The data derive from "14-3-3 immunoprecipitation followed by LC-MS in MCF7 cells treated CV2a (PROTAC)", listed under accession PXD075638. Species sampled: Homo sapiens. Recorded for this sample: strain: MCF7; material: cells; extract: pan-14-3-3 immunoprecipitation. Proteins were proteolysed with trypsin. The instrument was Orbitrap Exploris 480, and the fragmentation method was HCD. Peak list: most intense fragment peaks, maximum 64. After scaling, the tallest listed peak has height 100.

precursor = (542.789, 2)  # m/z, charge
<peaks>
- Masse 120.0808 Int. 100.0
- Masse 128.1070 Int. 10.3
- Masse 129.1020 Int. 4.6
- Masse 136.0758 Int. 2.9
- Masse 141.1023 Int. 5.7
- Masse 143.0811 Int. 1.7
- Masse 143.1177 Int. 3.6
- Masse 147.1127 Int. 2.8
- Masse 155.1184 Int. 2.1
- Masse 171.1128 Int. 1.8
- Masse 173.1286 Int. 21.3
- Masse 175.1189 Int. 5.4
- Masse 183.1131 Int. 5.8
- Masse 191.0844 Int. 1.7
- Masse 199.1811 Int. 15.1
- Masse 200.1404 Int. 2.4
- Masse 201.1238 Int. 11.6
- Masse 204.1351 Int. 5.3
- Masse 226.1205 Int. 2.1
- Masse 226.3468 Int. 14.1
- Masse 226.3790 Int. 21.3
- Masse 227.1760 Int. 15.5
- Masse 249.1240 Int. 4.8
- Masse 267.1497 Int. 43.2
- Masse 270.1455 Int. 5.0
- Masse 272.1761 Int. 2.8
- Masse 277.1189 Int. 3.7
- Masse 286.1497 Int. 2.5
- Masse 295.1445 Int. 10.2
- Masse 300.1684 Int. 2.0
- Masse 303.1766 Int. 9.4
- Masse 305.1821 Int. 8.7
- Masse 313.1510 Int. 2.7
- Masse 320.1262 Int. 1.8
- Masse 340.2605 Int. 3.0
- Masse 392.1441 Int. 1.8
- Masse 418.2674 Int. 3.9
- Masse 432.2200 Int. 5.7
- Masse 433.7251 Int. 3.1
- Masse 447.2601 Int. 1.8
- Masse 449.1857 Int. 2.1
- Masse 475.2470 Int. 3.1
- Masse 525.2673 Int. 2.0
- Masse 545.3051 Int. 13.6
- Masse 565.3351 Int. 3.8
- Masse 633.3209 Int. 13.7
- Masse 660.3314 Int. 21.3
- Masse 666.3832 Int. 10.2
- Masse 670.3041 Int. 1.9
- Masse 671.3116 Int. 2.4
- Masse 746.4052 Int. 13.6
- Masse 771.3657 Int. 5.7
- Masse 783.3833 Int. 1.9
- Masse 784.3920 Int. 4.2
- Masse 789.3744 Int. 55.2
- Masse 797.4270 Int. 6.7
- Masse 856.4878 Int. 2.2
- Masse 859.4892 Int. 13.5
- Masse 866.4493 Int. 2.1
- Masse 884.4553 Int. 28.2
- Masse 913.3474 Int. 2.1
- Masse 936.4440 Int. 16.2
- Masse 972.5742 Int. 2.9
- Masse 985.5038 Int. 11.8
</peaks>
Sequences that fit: {"VTSMTFLTGK": "very high, 99%"}
PTMs: none | Monoisotopic mass: 1083.5634 Da | Backbone bonds with an ion: 9 of 9 | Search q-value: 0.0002 | Source protein: E3 ubiquitin-protein ligase MYCBP2 (MYCBP2, O75592) | Protein's organism: Homo sapiens
Marked peaks: 120.0808 = imm(F), 129.1020 = y1-18, 147.1127 = y1, 173.1286 = a2, 183.1131 = b2-18, 201.1238 = b2, 204.1351 = y2, 270.1455 = b3-18, 305.1821 = y3, 320.1262 = internal TSM, 418.2674 = y4, 433.7251 = y8-18(2+), 565.3351 = y5, 666.3832 = y6, 797.4270 = y7, 866.4493 = y8-18, 884.4553 = y8, 985.5038 = y9
Probably mixed in: FFEDLEQR (2+), giving 175.1189 = y1, 295.1445 = b2, 303.1766 = y2, 432.2200 = y3, 545.3051 = y4, 660.3314 = y5, 789.3744 = y6, 936.4440 = y7